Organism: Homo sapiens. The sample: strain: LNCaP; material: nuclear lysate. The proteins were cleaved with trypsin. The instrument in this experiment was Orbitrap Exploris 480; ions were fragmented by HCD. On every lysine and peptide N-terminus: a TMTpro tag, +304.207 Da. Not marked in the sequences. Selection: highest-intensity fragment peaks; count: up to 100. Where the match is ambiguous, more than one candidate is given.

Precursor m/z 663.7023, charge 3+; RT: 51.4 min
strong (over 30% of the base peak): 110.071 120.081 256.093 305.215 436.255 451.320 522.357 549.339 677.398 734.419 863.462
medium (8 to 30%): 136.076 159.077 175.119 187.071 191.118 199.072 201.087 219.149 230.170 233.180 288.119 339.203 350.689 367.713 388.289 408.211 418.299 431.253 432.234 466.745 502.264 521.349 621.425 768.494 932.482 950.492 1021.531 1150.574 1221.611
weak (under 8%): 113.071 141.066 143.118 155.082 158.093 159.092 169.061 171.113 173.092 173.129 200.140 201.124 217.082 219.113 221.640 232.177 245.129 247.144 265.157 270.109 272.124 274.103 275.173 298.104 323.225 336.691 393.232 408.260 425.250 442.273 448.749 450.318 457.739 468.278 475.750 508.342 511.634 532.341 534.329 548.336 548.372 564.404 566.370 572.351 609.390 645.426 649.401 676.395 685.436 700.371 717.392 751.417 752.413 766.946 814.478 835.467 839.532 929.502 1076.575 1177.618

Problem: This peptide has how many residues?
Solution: 13 residues in total.

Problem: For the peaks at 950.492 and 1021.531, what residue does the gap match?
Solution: That is a gap of 71.039, so it matches alanine (A) (residue mass 71.037).

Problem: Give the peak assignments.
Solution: y1 +K = 451.320 | y2 +A = 522.357 | y3 +V = 621.425 | y4 +F = 768.494 | y5 +A = 839.532 | b1 +M = 436.255 | b2 +L = 549.339 | b3 +Q = 677.398 | b4 +G = 734.419 | b5 +E = 863.462 | b6 +S = 950.492 | b7 +A = 1021.531 | b8 +E = 1150.574 | b9 +A = 1221.611 | b4-NH3 = 717.392 | b6-H2O = 932.482 | a1 = 408.260 | a2 = 521.349 | a3 = 649.401 | a5 = 835.467 | internal SA-H2O = 141.066 | internal VA-CO = 143.118 | internal SA = 159.077 | internal GE-H2O = 169.061 | internal VA = 171.113 | internal AE-CO = 173.092 | internal GE = 187.071 | internal AF-CO = 191.118 | internal ES-H2O = 199.072 | internal AE = 201.087 | internal ES = 217.082 | internal AF = 219.113 | internal FV-CO = 219.149 | internal FV = 247.144 | internal GES-H2O = 256.093 | internal ESA-H2O = 270.109 | internal AEA = 272.124 | internal GES = 274.103 | internal ESA = 288.119 | imm F = 120.081 | intact tag = 305.215

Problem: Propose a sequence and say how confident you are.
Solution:
1. MLQGESAEAFVAK, 99%

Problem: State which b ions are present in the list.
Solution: b1, b2, b3, b4, b5, b6, b7, b8 and b9.

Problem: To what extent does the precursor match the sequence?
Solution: Error in ppm: -2.4 (calculated m/z 663.7039).